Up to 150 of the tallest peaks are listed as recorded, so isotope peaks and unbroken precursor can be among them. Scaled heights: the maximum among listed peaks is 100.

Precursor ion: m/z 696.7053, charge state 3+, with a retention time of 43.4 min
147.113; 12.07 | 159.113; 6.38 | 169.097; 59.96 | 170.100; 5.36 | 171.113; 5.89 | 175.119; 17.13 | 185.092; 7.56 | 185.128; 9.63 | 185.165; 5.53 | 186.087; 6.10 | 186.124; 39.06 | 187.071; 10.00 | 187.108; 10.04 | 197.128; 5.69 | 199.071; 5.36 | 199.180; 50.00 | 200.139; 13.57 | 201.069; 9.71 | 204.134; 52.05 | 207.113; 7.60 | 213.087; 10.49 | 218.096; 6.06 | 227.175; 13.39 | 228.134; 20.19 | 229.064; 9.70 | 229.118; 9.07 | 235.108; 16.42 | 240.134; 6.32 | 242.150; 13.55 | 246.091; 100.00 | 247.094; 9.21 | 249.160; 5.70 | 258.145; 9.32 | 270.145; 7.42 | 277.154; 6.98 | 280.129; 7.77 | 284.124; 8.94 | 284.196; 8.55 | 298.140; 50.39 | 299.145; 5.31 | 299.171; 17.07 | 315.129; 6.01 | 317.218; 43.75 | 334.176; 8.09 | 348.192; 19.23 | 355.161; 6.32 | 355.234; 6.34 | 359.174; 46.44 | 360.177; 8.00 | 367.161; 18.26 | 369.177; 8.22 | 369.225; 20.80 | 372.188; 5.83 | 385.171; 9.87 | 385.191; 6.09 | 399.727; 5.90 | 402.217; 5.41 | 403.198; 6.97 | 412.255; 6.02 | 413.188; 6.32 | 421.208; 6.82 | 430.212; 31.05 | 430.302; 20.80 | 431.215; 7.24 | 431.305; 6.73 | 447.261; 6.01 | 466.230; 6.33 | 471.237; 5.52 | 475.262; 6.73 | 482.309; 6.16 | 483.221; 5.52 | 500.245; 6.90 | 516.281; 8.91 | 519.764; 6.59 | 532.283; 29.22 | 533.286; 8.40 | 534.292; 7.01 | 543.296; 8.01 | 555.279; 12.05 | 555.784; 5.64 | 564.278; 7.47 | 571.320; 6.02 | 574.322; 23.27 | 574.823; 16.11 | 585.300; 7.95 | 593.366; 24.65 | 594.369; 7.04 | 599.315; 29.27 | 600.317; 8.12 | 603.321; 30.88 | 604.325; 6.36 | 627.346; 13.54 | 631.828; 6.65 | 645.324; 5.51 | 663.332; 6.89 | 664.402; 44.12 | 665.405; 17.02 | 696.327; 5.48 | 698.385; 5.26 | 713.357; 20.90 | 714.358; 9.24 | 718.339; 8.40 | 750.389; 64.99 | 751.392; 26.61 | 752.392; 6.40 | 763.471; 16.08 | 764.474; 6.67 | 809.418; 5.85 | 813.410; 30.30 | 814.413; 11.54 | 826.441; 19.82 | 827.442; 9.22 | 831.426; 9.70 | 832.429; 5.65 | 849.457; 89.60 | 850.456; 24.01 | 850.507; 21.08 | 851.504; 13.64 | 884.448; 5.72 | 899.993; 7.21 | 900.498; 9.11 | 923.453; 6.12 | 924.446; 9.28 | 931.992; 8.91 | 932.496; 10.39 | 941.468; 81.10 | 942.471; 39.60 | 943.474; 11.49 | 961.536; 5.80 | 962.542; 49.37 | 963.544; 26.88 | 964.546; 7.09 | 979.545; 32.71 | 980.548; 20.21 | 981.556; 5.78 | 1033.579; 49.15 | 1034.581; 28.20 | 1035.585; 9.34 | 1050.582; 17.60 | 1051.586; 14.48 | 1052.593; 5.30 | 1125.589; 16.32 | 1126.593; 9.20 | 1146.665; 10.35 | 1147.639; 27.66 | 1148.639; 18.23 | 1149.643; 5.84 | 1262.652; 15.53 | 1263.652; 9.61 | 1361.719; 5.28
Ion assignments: y1 +K (147.113) | y2 +G (204.134) | y3 +I (317.218) | y3^2 (159.113) | y4 +L (430.302) | y5 +Y (593.366) | y6 +A (664.402) | y7 +V (763.471) | y8 +S (850.507) | y9 +E (979.545) | y10 +A (1050.582) | y11 +P (1147.639) | y11^2 (574.322) | y12 +D (1262.652) | y12^2 (631.828) | b3 +GAG (186.087) | b4 +E (315.129) | b5 +K(+57.02) (500.245) | b6 +V (599.315) | b7 +N (713.357) | b8 +L (826.441) | b9 +D (941.468) | b9^2 (471.237) | b10^2 +P (519.764) | b11^2 +A (555.279) | y2-18 (186.124) | y2-17 (187.108) | y9-18 (961.536) | b5-17 (483.221) | b8-17 (809.418) | b9-18 (923.453) | b9-17 (924.446) | a6 (571.320) | int. SVA-18 (240.134) | int. SVA (258.145) | int. PAE-18 (280.129) | int. DPA (284.124) | int. LIG (284.196) | int. PAE (298.140) | int. VAY (334.176) | int. AYL (348.192) | int. GEK(+57.02) (372.188) | int. PAES (385.171) | int. SVAY (421.208) | int. VAYL (447.261) | int. PAE 13C (299.145) | y4 13C (431.305) | b11^2 13C (555.784) | y11^2 13C (574.823) | y5 13C (594.369) | b6 13C (600.317) | y6 13C (665.405) | b7 13C (714.358) | y7 13C (764.474) | b8 13C (827.442) | y8 13C (851.504) | b9 13C (942.471) | b9 13C2 (943.474) | y9 13C (980.548) | y9 13C2 (981.556) | y10 13C (1051.586) | y10 13C2 (1052.593) | y11 13C (1148.639) | y11 13C2 (1149.643) | y12 13C (1263.652)
Proposed sequence: GAGEK(+57.02)VNLDPAESVAYLIGK [moderate, 80%]; or something unlisted [very weak, 20%]
Observed mass: 2087.094 Da

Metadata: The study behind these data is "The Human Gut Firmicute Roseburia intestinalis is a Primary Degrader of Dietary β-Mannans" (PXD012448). The sample was prepared from Roseburia intestinalis L1-82. The sample: strain: L1-82; genome: PRJNA30005; medium: YCFA with 0.5% glucose; time: mid-exponential phase. Peptides were produced with trypsin as the protease. For these measurements the instrument was Q Exactive and fragmentation was done by HCD.